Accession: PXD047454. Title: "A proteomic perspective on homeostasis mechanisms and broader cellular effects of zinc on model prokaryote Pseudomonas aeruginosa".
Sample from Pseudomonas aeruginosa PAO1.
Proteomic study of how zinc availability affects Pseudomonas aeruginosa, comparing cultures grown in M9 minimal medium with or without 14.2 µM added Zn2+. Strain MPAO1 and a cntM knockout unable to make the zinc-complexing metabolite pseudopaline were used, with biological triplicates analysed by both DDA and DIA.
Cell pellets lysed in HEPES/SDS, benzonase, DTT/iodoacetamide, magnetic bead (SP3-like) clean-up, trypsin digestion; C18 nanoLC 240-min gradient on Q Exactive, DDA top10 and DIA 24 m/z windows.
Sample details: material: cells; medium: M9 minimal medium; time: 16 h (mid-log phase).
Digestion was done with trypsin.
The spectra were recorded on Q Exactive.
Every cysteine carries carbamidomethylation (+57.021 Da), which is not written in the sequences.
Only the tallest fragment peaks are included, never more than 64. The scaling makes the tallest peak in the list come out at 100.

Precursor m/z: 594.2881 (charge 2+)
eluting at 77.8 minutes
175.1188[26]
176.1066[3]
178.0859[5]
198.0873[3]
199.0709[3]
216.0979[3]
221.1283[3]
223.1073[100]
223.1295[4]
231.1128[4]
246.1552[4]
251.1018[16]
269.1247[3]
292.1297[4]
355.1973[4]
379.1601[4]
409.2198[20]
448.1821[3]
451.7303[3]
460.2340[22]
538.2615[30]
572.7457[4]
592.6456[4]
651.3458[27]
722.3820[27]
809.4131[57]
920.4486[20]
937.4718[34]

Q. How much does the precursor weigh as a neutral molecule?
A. Neutral mass = 2 × (m/z − 1.00728) = 1186.562 Da.

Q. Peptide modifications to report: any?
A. No, there is none to report.

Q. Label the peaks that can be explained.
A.
| m/z | ion |
|---|---|
| 175.1188 | y1 |
| 246.1552 | y2 |
| 409.2198 | y3 |
| 538.2615 | y4 |
| 651.3458 | y5 |
| 722.3820 | y6 |
| 809.4131 | y7 |
| 937.4718 | y8 |
| 251.1018 | b2 |
| 379.1601 | b3 |
| 920.4486 | y8-17 |
| 460.2340 | y8-18^2 |
| 448.1821 | b4-18 |
| 223.1073 | a2 |
| 198.0873 | int. QS-18 |
| 216.0979 | int. QS |
| 292.1297 | int. YQ |

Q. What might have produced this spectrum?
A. SYQSAIEYAR (prob. 0.99)